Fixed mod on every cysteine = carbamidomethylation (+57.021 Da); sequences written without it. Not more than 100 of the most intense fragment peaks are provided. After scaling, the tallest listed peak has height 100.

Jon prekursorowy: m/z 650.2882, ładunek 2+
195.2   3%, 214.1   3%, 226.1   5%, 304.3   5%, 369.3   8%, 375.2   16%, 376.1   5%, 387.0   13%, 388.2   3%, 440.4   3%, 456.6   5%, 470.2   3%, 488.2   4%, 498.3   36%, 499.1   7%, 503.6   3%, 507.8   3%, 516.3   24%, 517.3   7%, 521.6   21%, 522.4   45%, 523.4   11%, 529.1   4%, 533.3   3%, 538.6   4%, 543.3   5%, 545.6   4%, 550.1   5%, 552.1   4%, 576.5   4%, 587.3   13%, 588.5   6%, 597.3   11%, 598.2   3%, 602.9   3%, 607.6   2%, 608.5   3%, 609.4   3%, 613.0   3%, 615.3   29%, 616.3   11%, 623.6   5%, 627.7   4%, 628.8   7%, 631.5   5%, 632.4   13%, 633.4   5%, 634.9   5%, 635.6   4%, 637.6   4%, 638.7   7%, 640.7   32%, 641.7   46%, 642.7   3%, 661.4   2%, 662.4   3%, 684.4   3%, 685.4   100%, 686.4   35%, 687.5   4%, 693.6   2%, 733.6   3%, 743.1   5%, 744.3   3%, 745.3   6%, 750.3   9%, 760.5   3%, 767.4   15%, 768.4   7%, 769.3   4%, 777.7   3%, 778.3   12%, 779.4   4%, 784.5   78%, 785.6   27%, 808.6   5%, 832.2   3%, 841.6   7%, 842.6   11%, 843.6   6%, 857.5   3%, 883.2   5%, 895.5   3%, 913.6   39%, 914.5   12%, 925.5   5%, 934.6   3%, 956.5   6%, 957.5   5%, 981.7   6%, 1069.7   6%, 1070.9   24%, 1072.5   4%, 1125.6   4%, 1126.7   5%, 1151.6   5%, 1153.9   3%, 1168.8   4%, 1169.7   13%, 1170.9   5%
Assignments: y2 +ER = 304.3, y3 +A = 375.2, y4 +F = 522.4, y5 +Y = 685.4, y6 +V = 784.5, y7 +E = 913.6, y8++ +K = 521.6, b3 +[Ammonia-loss]-CDK = 387.0, b4 +E = 516.3, b5 +V = 615.3, b6 +Y = 778.3, b7 +F = 925.5, b9 +AE = 1125.6, y6-NH3 = 767.4, y7-H2O = 895.5, b3-H2O = 369.3, b4-H2O = 498.3, b5-H2O = 597.3, b6-H2O = 760.5, a4 = 488.2, a5 = 587.3, precursor-H2O++ = 641.7, y3 13C = 376.1, b3 13C = 388.2, b4 13C = 517.3, y4 13C = 523.4, b5-H2O 13C = 598.2, b5 13C = 616.3, y5 13C = 686.4, y6-NH3 13C = 768.4, b6 13C = 779.4, y6 13C = 785.6, y7 13C = 914.5
Potential peptides:
  [Ammonia-loss]-CDKEVYFAER (confident)
Molecular formula: C57H82N14O19S | Calculated monoisotopic mass: 1298.5601 Da | Precursor error: +1.3 ppm | Matched intensity: 65% | Backbone bonds with an ion: 8 of 9 | Protein: Cysteine-rich protein 1 (Crip1, P63254) | Position in protein: 7-16 | Taxon: Mus musculus | Observed mass: 1298.562 Da | Order not shown by the fragments: C1-D2

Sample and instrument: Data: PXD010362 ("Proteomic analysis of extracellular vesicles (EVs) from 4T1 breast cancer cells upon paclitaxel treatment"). This one is from Mus musculus. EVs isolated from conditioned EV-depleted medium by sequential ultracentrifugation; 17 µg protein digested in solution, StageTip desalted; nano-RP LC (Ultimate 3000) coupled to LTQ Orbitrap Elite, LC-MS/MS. Sample conditions: strain: 4T1; material: extracellular vesicles; treatment: paclitaxel; time: 72 h; medium: EV-depleted medium with 5% FBS. Instrument of acquisition: LTQ Orbitrap Elite. MS2 resolution: low (0.5 m/z tolerance).